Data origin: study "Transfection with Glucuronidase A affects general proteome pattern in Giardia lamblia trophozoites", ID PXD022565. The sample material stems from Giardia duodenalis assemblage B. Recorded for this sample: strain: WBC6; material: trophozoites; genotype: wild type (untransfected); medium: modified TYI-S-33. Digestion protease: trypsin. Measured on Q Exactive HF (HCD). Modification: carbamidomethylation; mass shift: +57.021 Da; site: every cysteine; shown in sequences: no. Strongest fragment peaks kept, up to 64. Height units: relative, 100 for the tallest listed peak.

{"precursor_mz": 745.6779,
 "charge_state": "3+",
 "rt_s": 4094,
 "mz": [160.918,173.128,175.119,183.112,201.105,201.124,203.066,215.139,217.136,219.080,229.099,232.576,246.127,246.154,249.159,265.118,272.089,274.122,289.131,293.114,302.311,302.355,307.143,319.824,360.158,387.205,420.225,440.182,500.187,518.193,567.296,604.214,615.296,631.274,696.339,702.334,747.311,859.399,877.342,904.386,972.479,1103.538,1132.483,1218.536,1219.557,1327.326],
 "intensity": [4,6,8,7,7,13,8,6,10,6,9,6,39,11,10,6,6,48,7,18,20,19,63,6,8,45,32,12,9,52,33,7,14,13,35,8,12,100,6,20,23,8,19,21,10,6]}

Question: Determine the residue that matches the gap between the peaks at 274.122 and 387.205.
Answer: With a residue mass of 113.084, leucine or isoleucine (L/I) matches the gap of 113.083.

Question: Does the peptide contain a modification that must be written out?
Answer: The answer is no.

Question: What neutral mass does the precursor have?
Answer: Subtract 1.00728 from the m/z and multiply the result by 3: 2234.012 Da.

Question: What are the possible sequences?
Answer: CLLPMSSDIDMIYEFLCK - 0.99

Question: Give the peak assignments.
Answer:
y2	307.143
y3	420.225
y4	567.296
y5	696.339
y6	859.399
y7	972.479
y8	1103.538
y9	1218.536
b2	274.122
b3	387.205
b5	615.296
b6	702.334
b8	904.386
b10	1132.483
y2-H2O	289.131
a2	246.127
PM-CO internal	201.105
SD internal	203.066
MS internal	219.080
PM internal	229.099
YE-CO internal	265.118
YE internal	293.114
IDM internal	360.158
YEF internal	440.182
PMSSD internal	518.193
PMSSDI internal	631.274

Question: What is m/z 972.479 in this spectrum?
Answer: The signal at m/z 972.479 corresponds to y7, namely the last 7 residues (IYEFLCK), charge 1+.

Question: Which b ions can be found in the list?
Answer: b2, b3, b5, b6, b8 and b10.

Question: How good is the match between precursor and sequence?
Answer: Since the calculated m/z is 745.6783, the error works out to -0.6 ppm.

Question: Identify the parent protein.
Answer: Dynein heavy chain (QR46_4631, A0A132NMZ3), residues 167 to 184.